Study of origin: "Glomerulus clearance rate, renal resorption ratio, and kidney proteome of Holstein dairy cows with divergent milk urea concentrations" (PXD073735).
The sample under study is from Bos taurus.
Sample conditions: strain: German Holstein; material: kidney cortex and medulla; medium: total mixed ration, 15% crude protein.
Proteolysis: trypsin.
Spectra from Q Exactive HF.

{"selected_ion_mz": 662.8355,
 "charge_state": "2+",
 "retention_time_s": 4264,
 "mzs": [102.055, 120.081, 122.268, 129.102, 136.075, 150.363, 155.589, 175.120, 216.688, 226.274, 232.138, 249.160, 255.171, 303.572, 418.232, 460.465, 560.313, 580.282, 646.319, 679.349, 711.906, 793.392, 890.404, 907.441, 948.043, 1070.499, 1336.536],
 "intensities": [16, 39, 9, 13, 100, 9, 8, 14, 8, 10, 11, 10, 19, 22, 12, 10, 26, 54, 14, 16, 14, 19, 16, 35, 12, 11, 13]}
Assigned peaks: 175.120 [y1 +R]; 232.138 [y2 +G]; 580.282 [y5 +SNF]; 679.349 [y6 +V]; 793.392 [y7 +N]; 907.441 [y8 +N]; 1070.499 [y9 +Y]; 255.171 [b2 +(fo)-LL]; 418.232 [b3 +Y]; 646.319 [b5 +NN]; 890.404 [y8-NH3]; 120.081 [immonium F]; 136.075 [immonium Y]
Rank 1: (fo)-LLYNNVSNFGR
Certainty: highly likely, 90%
Mods: formylation on the N-terminus
Precursor mass error: -0.5 ppm
Cleavages seen: 7 of 10
Species: Bos taurus